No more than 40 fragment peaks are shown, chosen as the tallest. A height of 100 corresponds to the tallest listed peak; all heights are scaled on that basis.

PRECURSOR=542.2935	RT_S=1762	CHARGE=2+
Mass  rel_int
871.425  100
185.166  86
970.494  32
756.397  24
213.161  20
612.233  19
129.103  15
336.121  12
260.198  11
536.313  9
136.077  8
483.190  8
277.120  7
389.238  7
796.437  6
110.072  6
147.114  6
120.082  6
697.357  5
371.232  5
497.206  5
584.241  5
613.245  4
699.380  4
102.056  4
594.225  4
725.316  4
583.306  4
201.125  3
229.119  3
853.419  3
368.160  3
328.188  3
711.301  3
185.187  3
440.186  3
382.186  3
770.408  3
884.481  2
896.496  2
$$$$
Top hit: IVDGYFEIK
Assignment confidence: 0.99
Modified residues: none | Molecular formula: C52H78N10O15 | Theoretical neutral mass: 1082.5648 Da | Precursor mass error: +7.0 ppm | Matched intensity: 83% | Residues the ladder does not order: none
Fragment matches:
* 102.056 = imm. E
* 120.082 = imm. F
* 129.103 = y1-H2O
* 136.077 = imm. Y
* 147.114 = y1
* 185.166 = a2
* 213.161 = b2
* 260.198 = y2
* 277.120 = FE internal
* 328.188 = b3
* 336.121 = DGY internal
* 368.160 = GYF internal
* 371.232 = y3-H2O
* 389.238 = y3
* 440.186 = YFE internal
* 483.190 = DGYF internal
* 497.206 = GYFE internal
* 536.313 = y4
* 699.380 = y5
* 756.397 = y6
* 853.419 = y7-H2O
* 871.425 = y7
* 970.494 = y8

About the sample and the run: Species of origin: Desulfofundulus sp. TPOSR. The digesting enzyme was trypsin. MS/MS on Orbitrap Exploris 480, fragmentation by HCD.